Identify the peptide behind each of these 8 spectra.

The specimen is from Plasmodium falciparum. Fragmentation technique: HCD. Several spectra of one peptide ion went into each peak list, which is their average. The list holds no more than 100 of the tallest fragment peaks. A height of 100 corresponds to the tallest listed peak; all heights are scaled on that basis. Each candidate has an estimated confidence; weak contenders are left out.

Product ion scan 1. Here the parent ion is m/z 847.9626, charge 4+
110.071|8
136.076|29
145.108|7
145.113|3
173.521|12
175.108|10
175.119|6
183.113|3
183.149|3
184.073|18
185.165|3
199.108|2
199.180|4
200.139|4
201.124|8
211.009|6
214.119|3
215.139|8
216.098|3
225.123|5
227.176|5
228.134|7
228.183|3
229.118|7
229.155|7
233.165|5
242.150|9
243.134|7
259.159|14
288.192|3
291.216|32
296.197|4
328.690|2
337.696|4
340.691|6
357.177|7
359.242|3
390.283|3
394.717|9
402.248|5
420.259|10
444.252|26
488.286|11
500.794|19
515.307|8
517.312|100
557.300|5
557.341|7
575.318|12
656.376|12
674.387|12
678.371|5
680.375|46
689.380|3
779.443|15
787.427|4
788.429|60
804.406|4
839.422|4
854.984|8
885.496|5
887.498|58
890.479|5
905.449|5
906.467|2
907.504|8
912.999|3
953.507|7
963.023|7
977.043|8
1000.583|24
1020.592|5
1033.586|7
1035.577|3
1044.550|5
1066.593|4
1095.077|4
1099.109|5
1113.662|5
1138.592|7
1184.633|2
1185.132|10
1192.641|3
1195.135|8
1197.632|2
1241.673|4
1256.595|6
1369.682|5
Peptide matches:
- [iTRAQ4plex]-TIESVNVIISTYTDK[iTRAQ4plex]LMGDIQVYPEK[iTRAQ4plex] (0.99)
Monoisotopic mass: 3387.8213 Da
Peak annotations:
y3 517.31
b6 788.43
b7 887.50
y4 680.38
y1 291.22
imm. Y 136.08
b8 1000.58
y5 779.44
y3++ 259.16
b5 674.39
b4 575.32
b5-H2O 656.38
b3 488.29
y2 420.26
b19++ 1185.13
int IQ 242.15
y6 907.50
int IE-CO 215.14
y18++ 1195.14
int IS 201.12
b15++ 977.04
y12++ 854.98
y17++ 1138.59
int DI 229.12
int IE 243.13
b16++ 1033.59
int DIQ 357.18
int QV 228.13
y14++ 963.02
cleaved tag 145.11
y4++ 340.69
y7 1020.59
y6-NH3 890.48
int IE-H2O 225.12
y2-H2O 402.25
b17++ 1099.11
y15++ 1044.55
int II 227.18
b9 1113.66
int II-CO 199.18
y16++ 1095.08
b20++ 1241.67
int QV-CO 200.14
b2 359.24
int IS-H2O 183.11
int VN 214.12
y9 1192.64

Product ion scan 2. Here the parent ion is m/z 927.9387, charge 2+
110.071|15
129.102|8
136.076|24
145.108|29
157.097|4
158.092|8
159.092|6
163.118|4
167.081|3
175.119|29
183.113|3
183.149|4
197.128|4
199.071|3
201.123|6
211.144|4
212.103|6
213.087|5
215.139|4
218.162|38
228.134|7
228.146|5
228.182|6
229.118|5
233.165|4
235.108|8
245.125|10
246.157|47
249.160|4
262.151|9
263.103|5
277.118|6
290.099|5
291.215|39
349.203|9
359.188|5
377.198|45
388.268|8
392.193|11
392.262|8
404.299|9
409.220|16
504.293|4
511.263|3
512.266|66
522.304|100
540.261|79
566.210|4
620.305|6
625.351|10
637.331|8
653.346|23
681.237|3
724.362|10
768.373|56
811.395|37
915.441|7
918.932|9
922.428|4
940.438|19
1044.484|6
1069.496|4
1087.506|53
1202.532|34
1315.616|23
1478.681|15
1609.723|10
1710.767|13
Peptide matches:
- [iTRAQ4plex]-TMYLDFESSDIFSR (0.99)
Monoisotopic mass: 1853.8628 Da; From protein: High molecular weight rhoptry protein 3 (RhopH3, Q8I395)
Peak annotations:
y4 522.30
b3 540.26
a3 512.27
b5 768.37
y9 1087.51
b1 246.16
b2 377.20
a1 218.16
y7 811.40
y10 1202.53
cleaved tag 145.11
y1 175.12
imm. Y 136.08
b4 653.35
y11 1315.62
y8 940.44
y3 409.22
y12 1478.68
y3-NH3 392.19
y2-NH3 245.13
y13 1609.72
a4 625.35
y6 724.36
a2 349.20
y2 262.15
p-H2O++ 918.93
y1-NH3 158.09
int FS 235.11
y5 637.33
b6 915.44
b7 1044.48
int LD-CO 201.12
y5-NH3 620.31
int FE 277.12
int DF 263.10
int SSD 290.10
b2-H2O 359.19
int LD 229.12
y9-H2O 1069.50
y8-H2O 922.43
y4-H2O 504.29

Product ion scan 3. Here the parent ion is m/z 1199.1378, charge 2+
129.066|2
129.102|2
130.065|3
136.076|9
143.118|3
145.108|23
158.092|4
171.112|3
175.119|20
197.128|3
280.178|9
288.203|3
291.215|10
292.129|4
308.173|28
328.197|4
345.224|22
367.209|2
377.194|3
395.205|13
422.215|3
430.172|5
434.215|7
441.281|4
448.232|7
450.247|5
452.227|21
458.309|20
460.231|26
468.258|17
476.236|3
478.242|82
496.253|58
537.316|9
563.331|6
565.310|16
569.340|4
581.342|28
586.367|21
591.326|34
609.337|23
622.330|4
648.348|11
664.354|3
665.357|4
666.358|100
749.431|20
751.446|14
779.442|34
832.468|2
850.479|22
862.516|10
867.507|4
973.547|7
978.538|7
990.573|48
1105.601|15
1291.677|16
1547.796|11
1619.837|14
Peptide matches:
- [iTRAQ4plex]-YSTIGLAQQWDQLYQLGLR (0.99)
Monoisotopic mass: 2396.2610 Da
Peak annotations:
b5 666.36
b3-H2O 478.24
b3 496.25
y8 990.57
b4-H2O 591.33
b6 779.44
b1 308.17
a4 581.34
cleaved tag 145.11
b4 609.34
y3 345.22
b7 850.48
y5 586.37
y6 749.43
y1 175.12
y4 458.31
a3 468.26
y10 1291.68
y9 1105.60
a6 751.45
b2 395.21
b5-H2O 648.35
y12 1547.80
y7 862.52
a1 280.18
imm. Y 136.08
y8-NH3 973.55
b8 978.54
int QWD 430.17
y5-NH3 569.34
int YQ 292.13
y4-NH3 441.28
y1-NH3 158.09
y3-NH3 328.20
int IG 171.11
int IG-CO 143.12
b2-H2O 377.19
y2 288.20
a2 367.21
b7-H2O 832.47

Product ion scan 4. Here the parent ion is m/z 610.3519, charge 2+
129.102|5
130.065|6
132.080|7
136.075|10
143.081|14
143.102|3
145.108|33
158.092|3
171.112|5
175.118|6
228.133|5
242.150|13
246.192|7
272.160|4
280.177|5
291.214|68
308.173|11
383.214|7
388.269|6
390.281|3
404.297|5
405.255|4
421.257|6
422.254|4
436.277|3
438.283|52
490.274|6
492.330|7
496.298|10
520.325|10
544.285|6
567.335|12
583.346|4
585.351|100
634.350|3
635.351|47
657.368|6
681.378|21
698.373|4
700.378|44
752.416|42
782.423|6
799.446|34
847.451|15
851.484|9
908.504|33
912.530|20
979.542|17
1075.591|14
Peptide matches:
- [iTRAQ4plex]-YIVDFFK[iTRAQ4plex] (0.99)
Monoisotopic mass: 1218.6892 Da
Peak annotations:
y3 585.35
y1 291.21
y2 438.28
b4 635.35
y4 700.38
y5 799.45
cleaved tag 145.11
y6 912.53
y3-H2O 567.34
b1 308.17
b3 520.33
imm. Y 136.08
a3 492.33
b2 421.26
b5 782.42
a1 280.18

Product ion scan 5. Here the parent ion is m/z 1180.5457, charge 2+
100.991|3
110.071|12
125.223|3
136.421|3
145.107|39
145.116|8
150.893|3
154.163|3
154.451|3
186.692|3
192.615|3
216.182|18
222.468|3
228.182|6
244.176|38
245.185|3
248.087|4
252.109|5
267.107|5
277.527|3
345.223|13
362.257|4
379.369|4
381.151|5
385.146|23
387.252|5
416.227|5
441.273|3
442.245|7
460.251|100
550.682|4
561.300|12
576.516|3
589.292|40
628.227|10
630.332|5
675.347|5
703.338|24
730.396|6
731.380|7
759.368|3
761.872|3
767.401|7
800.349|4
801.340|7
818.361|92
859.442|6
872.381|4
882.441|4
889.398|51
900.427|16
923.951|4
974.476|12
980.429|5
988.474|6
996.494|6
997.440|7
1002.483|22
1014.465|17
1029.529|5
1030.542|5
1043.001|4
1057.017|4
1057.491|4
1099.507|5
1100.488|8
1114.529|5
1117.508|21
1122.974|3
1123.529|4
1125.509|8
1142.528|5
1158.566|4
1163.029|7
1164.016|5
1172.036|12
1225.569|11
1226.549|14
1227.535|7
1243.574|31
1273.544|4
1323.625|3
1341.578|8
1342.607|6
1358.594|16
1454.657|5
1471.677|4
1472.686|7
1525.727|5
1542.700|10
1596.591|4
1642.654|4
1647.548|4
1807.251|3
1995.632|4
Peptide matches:
- [iTRAQ4plex]-VTDENDAIDTQNK[iTRAQ4plex]NEHND (0.99)
Monoisotopic mass: 2359.0768 Da
Peak annotations:
b3 460.25
b6 818.36
b7 889.40
b4 589.29
cleaved tag 145.11
b1 244.18
y9 1243.57
b5 703.34
y3 385.15
b8 1002.48
b9 1117.51
a1 216.18
y7 1014.47
y6 900.43
y10 1358.59
y9-NH3 1226.55
b2 345.22
p-NH3++ 1172.04
a8 974.48
imm. H 110.07
a4 561.30
y9-H2O 1225.57
y5 628.23
b9-NH3 1100.49
y10-NH3 1341.58
y8-NH3 1125.51
b6-NH3 801.34
y7-NH3 997.44
b3-H2O 442.25
y11 isotope 1472.69
y9-NH3 isotope 1227.54
b15++ 988.47
int HN 252.11
int NEH 381.15
a5 675.35
y8 1142.53
y11-NH3 1454.66
int NK[iTRAQ4plex]NE 630.33
int EH 267.11
int NK[iTRAQ4plex] 387.25
b9-H2O 1099.51
y11 1471.68
b6-H2O 800.35
y2 248.09
b14++ 923.95
b7-NH3 872.38

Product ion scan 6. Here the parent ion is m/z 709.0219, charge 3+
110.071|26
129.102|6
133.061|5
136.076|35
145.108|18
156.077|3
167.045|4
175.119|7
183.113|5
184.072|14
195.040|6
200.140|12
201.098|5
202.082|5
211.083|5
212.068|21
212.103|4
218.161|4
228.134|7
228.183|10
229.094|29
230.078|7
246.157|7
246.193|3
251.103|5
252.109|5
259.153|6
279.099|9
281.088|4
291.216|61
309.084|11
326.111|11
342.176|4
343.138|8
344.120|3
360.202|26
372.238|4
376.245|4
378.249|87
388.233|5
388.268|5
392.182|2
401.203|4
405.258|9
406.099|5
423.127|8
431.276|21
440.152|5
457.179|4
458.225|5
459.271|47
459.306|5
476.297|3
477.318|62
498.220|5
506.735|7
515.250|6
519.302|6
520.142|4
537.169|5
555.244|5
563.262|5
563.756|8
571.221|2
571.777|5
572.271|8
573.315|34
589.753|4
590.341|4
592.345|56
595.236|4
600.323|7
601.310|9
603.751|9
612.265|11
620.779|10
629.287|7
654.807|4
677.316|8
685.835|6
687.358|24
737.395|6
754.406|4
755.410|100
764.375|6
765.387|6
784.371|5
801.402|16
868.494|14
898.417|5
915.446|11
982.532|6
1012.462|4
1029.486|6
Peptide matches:
- [iTRAQ4plex]-TNVNNNNNNNIYDVSK[iTRAQ4plex] (0.99)
Monoisotopic mass: 2124.0439 Da; From protein: Guanylate cyclase alpha (GCalpha, Q8IHY1)
Peak annotations:
y5 755.41
y2 378.25
y3 477.32
y1 291.22
y4 592.35
b3 459.27
imm. Y 136.08
b4 573.32
int NN 229.09
b2 360.20
b5 687.36
a3 431.28
cleaved tag 145.11
b6 801.40
y6 868.49
int NI-CO 200.14
b7 915.45
int YD 279.10
int NNN 343.14
int NI 228.13
b1 246.16
y7 982.53
y5-H2O 737.40
b8 1029.49
b7-NH3 898.42
b6-NH3 784.37
y3-H2O 459.31
int NN-CO 201.10
int YD-CO 251.10
a1 218.16
int NNNN 457.18
b8-NH3 1012.46
int NNI 342.18
int IYD 392.18

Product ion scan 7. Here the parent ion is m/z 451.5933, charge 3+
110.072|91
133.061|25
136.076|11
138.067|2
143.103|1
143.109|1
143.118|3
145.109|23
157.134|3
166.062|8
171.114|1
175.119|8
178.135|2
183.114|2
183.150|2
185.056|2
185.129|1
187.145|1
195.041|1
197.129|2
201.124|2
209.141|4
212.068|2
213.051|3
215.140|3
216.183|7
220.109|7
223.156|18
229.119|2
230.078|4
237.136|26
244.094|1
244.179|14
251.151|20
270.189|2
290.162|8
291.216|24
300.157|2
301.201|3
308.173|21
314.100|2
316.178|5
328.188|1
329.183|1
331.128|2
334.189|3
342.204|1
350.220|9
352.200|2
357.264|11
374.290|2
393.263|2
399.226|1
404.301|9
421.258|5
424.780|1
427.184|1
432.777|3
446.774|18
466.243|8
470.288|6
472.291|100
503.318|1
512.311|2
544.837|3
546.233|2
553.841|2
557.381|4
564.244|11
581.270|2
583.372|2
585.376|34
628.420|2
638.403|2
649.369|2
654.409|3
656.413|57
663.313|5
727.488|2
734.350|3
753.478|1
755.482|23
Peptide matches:
- [iTRAQ4plex]-VLDLAVHITNN (0.99)
Monoisotopic mass: 1351.7581 Da
Peak annotations:
b3 472.29
imm. H 110.07
b5 656.41
b4 585.38
int VH 237.14
y1 133.06
b6 755.48
cleaved tag 145.11
int AVH 308.17
int HI 251.15
b7++ 446.77
int HI-CO 223.16
b1 244.18
b2 357.26
int VHI 350.22
int HITN 466.24
a1 216.18
int LAVH 421.26
a4 557.38
int VH-CO 209.14
y2-NH3 230.08
int IT 215.14
int AV-CO 143.12
b9-H2O++ 544.84
int HIT-H2O 334.19
int LA-CO 157.13
a5 628.42
y5-NH3 581.27
a6 727.49
int LD-CO 201.12
y3-NH3 331.13
int LD 229.12
b5-H2O 638.40
int HIT 352.20
int DLA 300.16
int IT-H2O 197.13
b9++ 553.84
int IT-CO 187.15
int LA 185.13
int LDL 342.20
b8++ 503.32
int AV 171.11
int DLAV 399.23
int ITN 329.18

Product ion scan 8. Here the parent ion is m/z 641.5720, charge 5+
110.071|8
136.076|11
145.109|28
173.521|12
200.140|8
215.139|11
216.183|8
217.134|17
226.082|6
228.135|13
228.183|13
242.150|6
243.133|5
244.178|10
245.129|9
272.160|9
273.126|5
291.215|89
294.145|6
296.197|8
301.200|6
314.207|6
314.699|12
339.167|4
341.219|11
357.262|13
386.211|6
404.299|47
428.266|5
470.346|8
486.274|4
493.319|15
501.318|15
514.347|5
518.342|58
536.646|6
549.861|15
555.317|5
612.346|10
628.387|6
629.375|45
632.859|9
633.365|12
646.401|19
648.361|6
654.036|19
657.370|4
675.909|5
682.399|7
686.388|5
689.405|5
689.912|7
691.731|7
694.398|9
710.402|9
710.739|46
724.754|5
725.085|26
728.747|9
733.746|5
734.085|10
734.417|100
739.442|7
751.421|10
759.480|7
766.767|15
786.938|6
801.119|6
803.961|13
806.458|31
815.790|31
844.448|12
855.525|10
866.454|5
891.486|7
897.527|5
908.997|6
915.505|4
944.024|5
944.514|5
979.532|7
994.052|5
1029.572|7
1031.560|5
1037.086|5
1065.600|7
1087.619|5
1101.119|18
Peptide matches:
- [iTRAQ4plex]-VLINEK[iTRAQ4plex]LC[Carbamidomethyl]ENADK[iTRAQ4plex]LGAPFLQNLK[iTRAQ4plex] (0.99)
Monoisotopic mass: 3202.8235 Da; From protein: Ornithine aminotransferase (OAT, Q6LFH8)
Peak annotations:
b16+++ 734.42
y1 291.22
y3 518.34
y2 404.30
b15+++ 710.74
y4-NH3 629.38
b18+++ 815.79
cleaved tag 145.11
y4 646.40
b13+++ 654.04
b16++ 1101.12
int PF-CO 217.13
b6++ 493.32
b7++ 549.86
y3-NH3 501.32
b17+++ 766.77
int IN 228.14
b2 357.26
b12++ 844.45
int LIN 341.22
b1 244.18
b10++ 751.42
b9++ 694.40
int PF 245.13
a1 216.18
int IN-CO 200.14
b3 470.35
b14+++ 691.73
b15++ 1065.60
y5 759.48
int LQ 242.15
y4-H2O 628.39
b11++ 786.94
int K[iTRAQ4plex]LGA 514.35
b14++ 1037.09
int PFLQ 486.27